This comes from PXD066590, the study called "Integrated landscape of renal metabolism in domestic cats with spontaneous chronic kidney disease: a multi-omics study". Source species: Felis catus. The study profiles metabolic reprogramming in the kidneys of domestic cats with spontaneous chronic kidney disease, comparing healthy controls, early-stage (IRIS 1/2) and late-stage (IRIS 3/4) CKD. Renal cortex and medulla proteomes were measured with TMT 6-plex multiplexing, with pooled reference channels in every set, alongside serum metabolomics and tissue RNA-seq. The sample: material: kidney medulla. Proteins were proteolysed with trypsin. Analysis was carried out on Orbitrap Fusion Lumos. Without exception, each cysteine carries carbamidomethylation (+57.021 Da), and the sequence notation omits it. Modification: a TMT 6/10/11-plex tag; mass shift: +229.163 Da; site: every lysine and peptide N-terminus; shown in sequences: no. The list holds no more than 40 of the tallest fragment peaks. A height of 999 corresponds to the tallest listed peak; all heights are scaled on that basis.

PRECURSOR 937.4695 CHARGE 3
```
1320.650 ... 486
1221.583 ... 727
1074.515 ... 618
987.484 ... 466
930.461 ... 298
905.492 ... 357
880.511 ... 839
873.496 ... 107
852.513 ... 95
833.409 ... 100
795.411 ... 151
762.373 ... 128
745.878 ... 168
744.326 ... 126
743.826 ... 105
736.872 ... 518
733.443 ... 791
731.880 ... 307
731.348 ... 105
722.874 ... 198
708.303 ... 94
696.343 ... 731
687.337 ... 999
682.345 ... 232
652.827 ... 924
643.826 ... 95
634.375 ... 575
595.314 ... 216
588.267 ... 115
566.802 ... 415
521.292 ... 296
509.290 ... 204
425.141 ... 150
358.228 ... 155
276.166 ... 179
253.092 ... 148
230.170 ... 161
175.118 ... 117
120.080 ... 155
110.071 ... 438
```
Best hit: QYLVFHDGDSVVFSGPAGNSVETR
Conf.: 99%
PTMs: only the fixed ones; Mass error: -0.3 ppm; Intensity explained: 87%; Bonds covered: 19 of 23; Source protein: Acylamino-acid-releasing enzyme (RNF123, A0ABI7ZM50); Location: 91-114; Protein's organism: Felis catus
Annotation:
```
1320.650 ... 486 "y13"
1221.583 ... 727 "y12"
1074.515 ... 618 "y11"
987.484 ... 466 "y10"
930.461 ... 298 "y9"
905.492 ... 357 "unknown"
880.511 ... 839 "b5"
873.496 ... 107 "unknown"
852.513 ... 95 "a5"
833.409 ... 100 "y8"
795.411 ... 151 "b12(2+)"
762.373 ... 128 "y7"
745.878 ... 168 "b11(2+)"
744.326 ... 126 "unknown"
743.826 ... 105 "unknown"
736.872 ... 518 "b11-18(2+)"
733.443 ... 791 "b4"
731.880 ... 307 "unknown"
731.348 ... 105 "unknown"
722.874 ... 198 "unknown"
708.303 ... 94 "unknown"
696.343 ... 731 "b10(2+)"
687.337 ... 999 "y6-18"
682.345 ... 232 "unknown"
652.827 ... 924 "b9(2+)"
643.826 ... 95 "b9-18(2+)"
634.375 ... 575 "b3"
595.314 ... 216 "b8(2+)"
588.267 ... 115 "unknown"
566.802 ... 415 "b7(2+)"
521.292 ... 296 "b2"
509.290 ... 204 "b6(2+)"
425.141 ... 150 "internal HDGD"
358.228 ... 155 "b1"
276.166 ... 179 "y2"
253.092 ... 148 "internal HD"
230.170 ... 161 "cleaved tag"
175.118 ... 117 "y1"
120.080 ... 155 "imm. F"
110.071 ... 438 "imm. H"
```